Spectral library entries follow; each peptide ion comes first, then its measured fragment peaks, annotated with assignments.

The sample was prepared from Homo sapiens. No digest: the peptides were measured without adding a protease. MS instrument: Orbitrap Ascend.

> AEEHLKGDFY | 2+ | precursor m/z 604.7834
110.071[66] = immonium H
118.123[84]
120.081[240] = immonium F
129.102[56]
136.076[132] = immonium Y
152.057[208]
155.070[61]
173.092[55] = a2
182.081[147] = y1
201.087[64] = b2
217.134[81]
227.103[54]
234.124[69]
253.119[52]
329.150[73] = y2
331.099[142]
354.137[93]
440.224[57] = y7^2+
442.693[54]
495.738[87] = y8-H2O^2+
505.241[60] = b9-H2O^2+
514.245[132] = b9^2+
540.742[53]
545.235[130]
572.740[61]
580.273[84] = b5
587.255[64]
596.282[64]
684.318[70]
707.267[97]
742.375[75] = y6
834.366[102]
879.462[85]
883.367[88]
896.385[97]
925.478[58]
945.379[65]
963.415[140]
1060.462[259]
1208.560[999] = precursor
Confidence in the match: 99%

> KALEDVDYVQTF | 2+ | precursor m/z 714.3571
110.071[152]
120.081[411] = immonium F
129.102[240]
136.076[505] = immonium Y
166.086[287] = y1
182.081[130]
188.071[144]
212.103[89]
249.124[119] = y2-H2O
267.134[558] = y2
360.156[119]
377.182[152] = y3-H2O
384.223[91]
412.257[117]
433.189[85]
454.176[88]
483.295[85]
484.293[214]
523.198[110]
536.199[172]
549.287[137]
583.365[214]
596.241[156]
600.242[85]
600.802[86]
601.244[277]
615.401[133]
616.737[88]
647.244[92]
656.362[118] = b6
696.367[90]
771.389[243] = b7
916.443[106] = b8-H2O
934.453[774] = b8
1005.528[116] = a9
1033.520[999] = b9
1080.399[98]
1161.576[389] = b10
1274.472[280]
1409.699[253]
Confidence in the match: 99%

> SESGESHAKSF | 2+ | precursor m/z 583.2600
110.071[21] = immonium H
120.081[24] = immonium F
126.056[23]
129.102[54]
136.063[20]
152.057[30]
154.050[22]
166.087[36] = y1
166.421[18]
171.077[29]
189.087[143] = a2
217.082[75] = b2
253.118[71] = y2
304.635[22]
333.187[25]
432.206[27]
434.925[26]
475.224[85] = y9^2+
498.196[30]
500.719[43] = b10^2+
502.286[29]
569.231[33]
589.306[43] = y5
676.343[54] = y6
697.329[46]
785.312[36] = b8
862.403[43] = y8
949.441[292] = y9
1164.668[999]
1165.507[293] = precursor
Confidence in the match: 99%